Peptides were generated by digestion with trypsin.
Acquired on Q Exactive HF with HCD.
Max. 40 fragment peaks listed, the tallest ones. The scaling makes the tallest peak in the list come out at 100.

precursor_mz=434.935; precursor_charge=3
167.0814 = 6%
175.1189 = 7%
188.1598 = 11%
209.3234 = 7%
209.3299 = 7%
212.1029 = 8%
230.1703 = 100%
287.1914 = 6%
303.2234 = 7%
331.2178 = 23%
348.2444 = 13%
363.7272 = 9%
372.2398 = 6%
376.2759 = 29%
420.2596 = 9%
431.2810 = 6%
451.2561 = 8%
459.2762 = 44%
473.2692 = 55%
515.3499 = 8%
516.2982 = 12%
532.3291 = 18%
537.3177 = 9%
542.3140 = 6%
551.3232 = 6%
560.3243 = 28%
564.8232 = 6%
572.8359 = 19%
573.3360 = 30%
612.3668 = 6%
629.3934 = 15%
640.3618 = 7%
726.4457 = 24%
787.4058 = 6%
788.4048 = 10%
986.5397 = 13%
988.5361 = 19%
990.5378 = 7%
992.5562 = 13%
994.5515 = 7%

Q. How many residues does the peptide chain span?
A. A total of 7 residues.

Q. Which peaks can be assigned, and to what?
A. 376.2759 (y1), 372.2398 (y4++), 331.2178 (b1), 459.2762 (b2), 560.3243 (b3), 515.3499 (y2-NH3), 629.3934 (y3-NH3), 726.4457 (y4-NH3), 363.7272 (y4-NH3++), 542.3140 (b3-H2O), 303.2234 (a1), 431.2810 (a2), 532.3291 (a3), 230.1703 (whole tag)

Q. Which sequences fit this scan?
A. (tmt)-TQTPNRK(tmt)
Certainty: 98%

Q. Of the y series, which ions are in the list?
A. y1 and y4.

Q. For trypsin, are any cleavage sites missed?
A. 1, C-terminal to R6.

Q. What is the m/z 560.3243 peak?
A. What appears at m/z 560.3243 is b3, namely the first 3 residues (TQT), charge 1+.